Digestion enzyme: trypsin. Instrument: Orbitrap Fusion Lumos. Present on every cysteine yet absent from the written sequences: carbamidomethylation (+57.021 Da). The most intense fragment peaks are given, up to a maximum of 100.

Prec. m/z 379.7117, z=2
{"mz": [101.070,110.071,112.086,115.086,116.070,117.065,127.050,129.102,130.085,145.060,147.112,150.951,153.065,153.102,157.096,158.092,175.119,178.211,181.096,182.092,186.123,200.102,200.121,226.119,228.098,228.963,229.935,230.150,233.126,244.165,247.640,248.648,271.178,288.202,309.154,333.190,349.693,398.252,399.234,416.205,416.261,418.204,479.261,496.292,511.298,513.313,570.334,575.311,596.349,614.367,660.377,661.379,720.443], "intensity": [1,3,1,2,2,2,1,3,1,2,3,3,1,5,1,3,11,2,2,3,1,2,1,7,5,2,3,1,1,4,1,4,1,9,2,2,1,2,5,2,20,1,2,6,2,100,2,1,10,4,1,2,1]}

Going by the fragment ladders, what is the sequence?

Charge 2+ and m/z 379.7117 put the neutral mass of the precursor at 757.409 Da.

y ladder from the C-terminus, baseline water + proton = 19.018:
y1 175.119: +156.101 = R
y2 288.202: +113.083 = L/I
y3 416.261: +128.059 = Q
y4 513.313: +97.052 = P
y5 614.367: +101.054 = T
From the last y ion to the intact peptide (MH+): 144.05 = a gap (could be G + S, in either order)

The steps fix [144.05 Da]TPQLR, where a mass stands for residues that they leave open. Mass does not tell L from I, so L stands for either.

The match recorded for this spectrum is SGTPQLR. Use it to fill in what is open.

144.05 = SG (calculated 144.053)
Calculated mass 757.408 Da; observed 757.409 Da.

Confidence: near certain, 98%
Fragment ions:
* 101.070 = imm. Q
* 112.086 = imm. R-NH3
* 117.065 = a(2)
* 127.050 = b(2)-H2O
* 145.060 = b(2)
* 158.092 = y(1)-NH3
* 175.119 = y(1)
* 226.119 = int(PQ)
* 228.098 = b(3)-H2O
* 248.648 = y(4)-NH3++
* 271.178 = y(2)-NH3
* 288.202 = y(2)
* 398.252 = y(3)-H2O
* 399.234 = y(3)-NH3
* 416.261 = y(3)
* 496.292 = y(4)-NH3
* 513.313 = y(4)
* 596.349 = y(5)-H2O
* 614.367 = y(5)